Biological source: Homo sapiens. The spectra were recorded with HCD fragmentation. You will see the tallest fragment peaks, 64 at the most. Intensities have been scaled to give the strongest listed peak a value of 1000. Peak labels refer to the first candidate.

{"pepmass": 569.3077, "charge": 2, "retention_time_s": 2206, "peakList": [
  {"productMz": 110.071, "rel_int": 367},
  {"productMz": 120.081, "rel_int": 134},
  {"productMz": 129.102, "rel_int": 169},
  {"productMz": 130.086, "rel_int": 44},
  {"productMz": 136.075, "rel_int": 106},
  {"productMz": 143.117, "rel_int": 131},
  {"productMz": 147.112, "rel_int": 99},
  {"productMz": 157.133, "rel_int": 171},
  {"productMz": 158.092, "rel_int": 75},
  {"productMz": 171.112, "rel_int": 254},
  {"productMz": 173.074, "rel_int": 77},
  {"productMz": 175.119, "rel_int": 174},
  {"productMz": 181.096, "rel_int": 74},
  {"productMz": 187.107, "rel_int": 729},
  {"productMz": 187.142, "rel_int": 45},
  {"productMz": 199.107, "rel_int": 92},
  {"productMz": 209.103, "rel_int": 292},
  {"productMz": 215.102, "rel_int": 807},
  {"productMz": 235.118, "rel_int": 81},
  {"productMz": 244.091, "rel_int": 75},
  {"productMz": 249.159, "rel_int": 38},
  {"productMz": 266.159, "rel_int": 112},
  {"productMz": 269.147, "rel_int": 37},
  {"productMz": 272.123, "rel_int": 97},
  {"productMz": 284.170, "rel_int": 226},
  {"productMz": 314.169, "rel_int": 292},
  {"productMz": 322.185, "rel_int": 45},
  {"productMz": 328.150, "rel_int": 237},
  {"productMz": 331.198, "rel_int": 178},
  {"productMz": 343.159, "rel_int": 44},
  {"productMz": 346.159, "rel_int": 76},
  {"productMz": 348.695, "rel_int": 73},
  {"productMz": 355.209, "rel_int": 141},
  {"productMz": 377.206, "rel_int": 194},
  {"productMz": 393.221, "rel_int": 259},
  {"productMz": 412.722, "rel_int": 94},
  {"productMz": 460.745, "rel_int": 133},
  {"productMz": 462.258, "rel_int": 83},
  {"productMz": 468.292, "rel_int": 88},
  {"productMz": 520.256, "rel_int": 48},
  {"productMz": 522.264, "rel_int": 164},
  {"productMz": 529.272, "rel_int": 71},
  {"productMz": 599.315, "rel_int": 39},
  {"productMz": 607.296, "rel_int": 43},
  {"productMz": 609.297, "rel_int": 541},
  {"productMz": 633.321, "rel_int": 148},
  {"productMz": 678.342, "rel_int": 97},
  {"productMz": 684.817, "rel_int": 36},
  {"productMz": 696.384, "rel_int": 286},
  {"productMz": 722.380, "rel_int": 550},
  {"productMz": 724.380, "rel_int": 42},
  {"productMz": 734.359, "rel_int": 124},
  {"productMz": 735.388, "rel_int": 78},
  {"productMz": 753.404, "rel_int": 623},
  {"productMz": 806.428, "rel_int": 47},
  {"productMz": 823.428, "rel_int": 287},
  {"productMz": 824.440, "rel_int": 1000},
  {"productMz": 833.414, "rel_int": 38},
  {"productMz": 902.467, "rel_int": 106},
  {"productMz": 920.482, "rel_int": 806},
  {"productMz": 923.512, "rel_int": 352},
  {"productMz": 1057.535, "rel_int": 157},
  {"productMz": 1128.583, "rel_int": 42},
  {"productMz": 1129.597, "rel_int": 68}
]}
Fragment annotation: y_1 +K at 147.112 | y_2 +H at 284.170 | y_3 +A at 355.209 | y_4 +L at 468.292 | y_6 +PM at 696.384 | y_6^2 at 348.695 | y_7 +G at 753.404 | y_7^2 at 377.206 | y_8 +A at 824.440 | y_8^2 at 412.722 | y_9 +V at 923.512 | y_9^2 at 462.258 | b_2 +DV at 215.102 | b_3 +V at 314.169 | y_1-H2O at 129.102 | y_1-NH3 at 130.086 | y_2-H2O at 266.159 | a_2 at 187.107 | VA-CO internal at 143.117 | VA internal at 171.112 | AH internal at 209.103 | LAH internal at 322.185 | H immonium at 110.071
Assignment: DVVAGPMLAHK
Estimated probability: 99%
Competing matches: none
Mods: none
Error: -0.3 ppm
Intensity explained: 53%
Bond coverage: 8 of 10
Source protein: Dihydrolipoyl dehydrogenase, mitochondrial (DLD, P09622)
Position in protein: 355-365
Species: Homo sapiens
Neutral mass: 1136.601 Da